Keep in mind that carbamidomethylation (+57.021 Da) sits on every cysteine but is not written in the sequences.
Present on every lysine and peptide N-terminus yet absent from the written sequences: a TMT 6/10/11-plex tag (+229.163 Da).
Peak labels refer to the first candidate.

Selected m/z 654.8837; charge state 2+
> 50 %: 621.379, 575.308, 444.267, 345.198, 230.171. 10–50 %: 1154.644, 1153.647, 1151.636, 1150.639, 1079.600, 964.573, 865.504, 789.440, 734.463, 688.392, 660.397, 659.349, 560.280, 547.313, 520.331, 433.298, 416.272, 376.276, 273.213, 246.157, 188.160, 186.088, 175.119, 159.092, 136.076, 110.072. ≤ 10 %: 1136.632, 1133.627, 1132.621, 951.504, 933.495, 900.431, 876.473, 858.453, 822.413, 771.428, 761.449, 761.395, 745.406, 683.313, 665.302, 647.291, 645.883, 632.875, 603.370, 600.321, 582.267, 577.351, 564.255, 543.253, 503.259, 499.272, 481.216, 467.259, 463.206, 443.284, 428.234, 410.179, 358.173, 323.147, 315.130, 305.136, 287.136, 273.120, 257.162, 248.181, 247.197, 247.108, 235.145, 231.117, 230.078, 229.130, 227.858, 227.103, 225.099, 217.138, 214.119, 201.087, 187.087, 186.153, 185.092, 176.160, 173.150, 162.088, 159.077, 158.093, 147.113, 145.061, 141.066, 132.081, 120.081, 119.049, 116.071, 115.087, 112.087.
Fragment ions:
376.276 y1 +K
433.298 y2 +G
520.331 y3 +S
621.379 y4 +T
734.463 y5 +L
865.504 y6 +M
964.573 y7 +V
345.198 b1 +D
444.267 b2 +V
575.308 b3 +M
688.392 b4 +L
789.440 b5 +T
876.473 b6 +S
933.495 b7 +G
603.370 y4-H2O
771.428 b5-H2O
858.453 b6-H2O
416.272 a2
547.313 a3
660.397 a4
761.449 a5
645.883 precursor-H2O++
145.061 internal SG
231.117 internal VM
230.171 whole tag
Possible sequences:
* DVMLTSGK: 0.99
Formula: C51[13C]8H103N11[15N]2O17S
Calculated mass: 1307.7525 Da
Bonds covered: 7 of 7
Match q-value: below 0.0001
Order taken from the database: none

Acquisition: This one is from Drosophila melanogaster. Recorded for this sample: extract: iPOND streptavidin pull-down of EdU-labelled nascent chromatin; multiplexed conditions: EdU pulse and thymidine chase replicates. Protein digestion was performed with trypsin. Which fragmentation method? HCD.